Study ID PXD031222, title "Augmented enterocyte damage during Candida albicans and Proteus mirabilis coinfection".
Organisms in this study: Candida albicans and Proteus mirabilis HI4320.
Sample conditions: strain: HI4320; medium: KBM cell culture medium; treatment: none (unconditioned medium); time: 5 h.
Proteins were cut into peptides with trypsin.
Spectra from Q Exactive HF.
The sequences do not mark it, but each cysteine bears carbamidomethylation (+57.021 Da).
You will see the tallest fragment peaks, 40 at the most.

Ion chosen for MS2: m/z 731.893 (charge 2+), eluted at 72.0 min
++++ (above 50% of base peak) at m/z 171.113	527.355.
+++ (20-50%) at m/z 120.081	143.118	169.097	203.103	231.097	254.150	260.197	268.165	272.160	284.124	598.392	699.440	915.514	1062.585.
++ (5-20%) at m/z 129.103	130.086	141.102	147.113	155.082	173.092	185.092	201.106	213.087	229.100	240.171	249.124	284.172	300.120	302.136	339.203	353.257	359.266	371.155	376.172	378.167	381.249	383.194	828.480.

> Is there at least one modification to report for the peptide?
The answer is no.

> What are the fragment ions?
  147.113 y_1
  260.197 y_2
  359.266 y_3
  527.355 y_5
  598.392 y_6
  699.440 y_7
  828.480 y_8
  915.514 y_9
  1062.585 y_10
  171.113 b_2
  272.160 b_3
  129.103 y_1-18
  130.086 y_1-17
  254.150 b_3-18
  383.194 b_4-18
  143.118 a_2
  141.102 AP-28 internal
  155.082 AT-18 internal
  169.097 AP internal
  173.092 AT internal
  203.103 TE-28 internal
  213.087 TE-18 internal
  231.097 TE internal
  268.165 PAV internal
  284.124 ATE-18 internal
  302.136 ATE internal
  339.203 APAV internal
  378.167 TEF internal
  381.249 PAVL internal
  120.081 Imm-F

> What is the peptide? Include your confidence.
VATEFSETAPAVLK (prob. 99%)

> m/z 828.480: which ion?
That's y_8 at m/z 828.480, in other words the last 8 residues (ETAPAVLK), charge 1+.

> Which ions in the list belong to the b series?
b2 and b3.